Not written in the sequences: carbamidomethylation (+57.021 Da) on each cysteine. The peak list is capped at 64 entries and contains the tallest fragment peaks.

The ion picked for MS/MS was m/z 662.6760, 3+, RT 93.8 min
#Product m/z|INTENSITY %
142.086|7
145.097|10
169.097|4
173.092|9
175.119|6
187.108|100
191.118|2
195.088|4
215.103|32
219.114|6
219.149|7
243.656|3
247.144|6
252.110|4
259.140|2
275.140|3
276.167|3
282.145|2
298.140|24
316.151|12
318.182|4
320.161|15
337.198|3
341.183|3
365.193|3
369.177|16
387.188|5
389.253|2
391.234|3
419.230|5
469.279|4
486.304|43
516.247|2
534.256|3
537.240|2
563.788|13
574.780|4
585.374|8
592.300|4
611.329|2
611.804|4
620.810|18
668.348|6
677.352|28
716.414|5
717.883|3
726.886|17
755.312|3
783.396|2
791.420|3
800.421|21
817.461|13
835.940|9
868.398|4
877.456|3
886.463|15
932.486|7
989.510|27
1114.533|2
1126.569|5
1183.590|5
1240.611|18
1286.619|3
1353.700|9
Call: DVTAFVLGGHGDTMVPLTR
Match probability: 0.99
Runners-up: none
Mods: none
Calculated monoisotopic mass: 1985.0040 Da
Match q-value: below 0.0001
Neutral mass: 1985.006 Da
Order not shown by the fragments: D1-V2
Marked peaks: 145.097 (internal-TA-CO), 173.092 (internal-TA), 175.119 (y1), 187.108 (a2), 191.118 (internal-AF-CO), 195.088 (internal-GH), 215.103 (b2), 219.114 (internal-AF), 219.149 (internal-FV-CO), 243.656 (y4 2+), 247.144 (internal-FV), 252.110 (internal-GGH), 259.140 (y2-NH3), 276.167 (y2), 298.140 (b3-H2O), 316.151 (b3), 318.182 (internal-AFV), 320.161 (internal-TAF), 365.193 (internal-LGGH), 369.177 (b4-H2O), 387.188 (b4), 389.253 (y3), 419.230 (internal-VTAF), 469.279 (y4-NH3), 486.304 (y4), 516.247 (b5-H2O), 534.256 (b5), 563.788 (y10 2+), 585.374 (y5), 592.300 (y11 2+), 611.804 (y12-H2O 2+), 620.810 (y12 2+), 668.348 (y13-H2O 2+), 677.352 (y13 2+), 716.414 (y6), 717.883 (y14-H2O 2+), 726.886 (y14 2+), 791.420 (y15-H2O 2+), 800.421 (y15 2+), 817.461 (y7), 835.940 (y16 2+), 877.456 (y17-H2O 2+), 886.463 (y17 2+), 932.486 (y8), 989.510 (y9), 1126.569 (y10), 1183.590 (y11), 1240.611 (y12), 1353.700 (y13)

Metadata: Sample from Paracoccus denitrificans PD1222. Recorded for this sample: strain: PD1222; material: cells; time: mid-exponential phase; extract: SDS lysate, tryptic peptides (SP3). Digested with trypsin. Recorded on Q Exactive.